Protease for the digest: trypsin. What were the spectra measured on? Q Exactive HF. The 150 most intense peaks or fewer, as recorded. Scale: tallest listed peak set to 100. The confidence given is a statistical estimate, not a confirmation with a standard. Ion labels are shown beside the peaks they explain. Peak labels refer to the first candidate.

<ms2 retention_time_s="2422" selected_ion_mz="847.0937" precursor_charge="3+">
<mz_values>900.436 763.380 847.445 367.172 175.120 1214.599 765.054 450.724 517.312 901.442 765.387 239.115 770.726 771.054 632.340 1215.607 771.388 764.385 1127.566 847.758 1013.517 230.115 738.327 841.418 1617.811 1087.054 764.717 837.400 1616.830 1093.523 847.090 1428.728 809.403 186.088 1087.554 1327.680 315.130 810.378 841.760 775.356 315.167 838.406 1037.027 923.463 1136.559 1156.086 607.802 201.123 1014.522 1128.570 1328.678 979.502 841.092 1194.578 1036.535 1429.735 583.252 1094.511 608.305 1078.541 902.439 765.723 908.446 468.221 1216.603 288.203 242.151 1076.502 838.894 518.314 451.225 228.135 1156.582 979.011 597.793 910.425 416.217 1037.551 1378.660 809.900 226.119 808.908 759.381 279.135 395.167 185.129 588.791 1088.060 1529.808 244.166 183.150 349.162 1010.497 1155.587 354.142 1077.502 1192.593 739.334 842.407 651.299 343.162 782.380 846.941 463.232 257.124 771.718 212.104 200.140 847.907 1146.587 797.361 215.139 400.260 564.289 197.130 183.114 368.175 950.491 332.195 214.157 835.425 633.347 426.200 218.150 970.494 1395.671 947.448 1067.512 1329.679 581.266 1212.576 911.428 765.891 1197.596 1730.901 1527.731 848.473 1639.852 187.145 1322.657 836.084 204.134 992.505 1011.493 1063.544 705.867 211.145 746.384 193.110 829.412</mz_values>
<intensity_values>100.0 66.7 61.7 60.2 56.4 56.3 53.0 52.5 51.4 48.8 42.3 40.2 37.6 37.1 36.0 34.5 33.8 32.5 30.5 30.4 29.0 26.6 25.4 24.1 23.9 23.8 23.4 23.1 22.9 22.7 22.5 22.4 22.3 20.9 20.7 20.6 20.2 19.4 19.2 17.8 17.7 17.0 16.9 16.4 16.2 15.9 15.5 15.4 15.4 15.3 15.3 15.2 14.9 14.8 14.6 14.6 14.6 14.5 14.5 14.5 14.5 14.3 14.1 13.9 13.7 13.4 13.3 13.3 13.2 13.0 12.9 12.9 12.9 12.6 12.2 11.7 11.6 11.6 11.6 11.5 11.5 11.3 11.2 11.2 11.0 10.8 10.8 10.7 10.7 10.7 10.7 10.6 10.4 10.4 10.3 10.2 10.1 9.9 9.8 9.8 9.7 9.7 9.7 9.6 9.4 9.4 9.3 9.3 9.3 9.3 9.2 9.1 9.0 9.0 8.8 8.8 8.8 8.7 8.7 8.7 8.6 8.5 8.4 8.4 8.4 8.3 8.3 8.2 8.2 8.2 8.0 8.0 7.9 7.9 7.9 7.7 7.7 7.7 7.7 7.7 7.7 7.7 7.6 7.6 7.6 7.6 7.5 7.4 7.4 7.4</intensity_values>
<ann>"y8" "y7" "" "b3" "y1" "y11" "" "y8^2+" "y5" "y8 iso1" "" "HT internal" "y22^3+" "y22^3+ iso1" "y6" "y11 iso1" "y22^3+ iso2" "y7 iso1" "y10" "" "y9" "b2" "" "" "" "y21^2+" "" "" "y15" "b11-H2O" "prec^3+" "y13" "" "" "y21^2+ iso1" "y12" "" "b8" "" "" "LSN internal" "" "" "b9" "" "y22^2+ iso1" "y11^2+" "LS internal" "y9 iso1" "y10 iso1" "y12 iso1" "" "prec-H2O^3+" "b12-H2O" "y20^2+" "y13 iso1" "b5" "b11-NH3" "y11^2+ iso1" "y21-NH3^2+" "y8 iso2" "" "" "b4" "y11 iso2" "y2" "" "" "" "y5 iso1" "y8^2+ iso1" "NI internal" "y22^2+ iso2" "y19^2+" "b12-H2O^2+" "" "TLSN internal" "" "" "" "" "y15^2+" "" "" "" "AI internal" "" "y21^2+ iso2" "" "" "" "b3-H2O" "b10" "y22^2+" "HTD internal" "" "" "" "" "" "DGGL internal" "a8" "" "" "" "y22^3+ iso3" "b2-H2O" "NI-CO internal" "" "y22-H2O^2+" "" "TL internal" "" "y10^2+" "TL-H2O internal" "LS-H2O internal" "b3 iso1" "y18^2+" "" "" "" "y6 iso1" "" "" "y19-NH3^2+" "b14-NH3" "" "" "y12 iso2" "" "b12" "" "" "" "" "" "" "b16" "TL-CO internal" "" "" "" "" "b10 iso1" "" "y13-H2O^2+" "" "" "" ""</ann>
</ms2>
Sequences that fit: {"TQHTDGGLLSTTLSNIHMDSAAIR": "99%"}
Formula: C105H175N33O38S; Calculated monoisotopic mass: 2538.2496 Da; Error: +3.8 ppm; Matched intensity: 63%; Backbone bonds with an ion: 19 of 23; Neutral mass: 2538.259 Da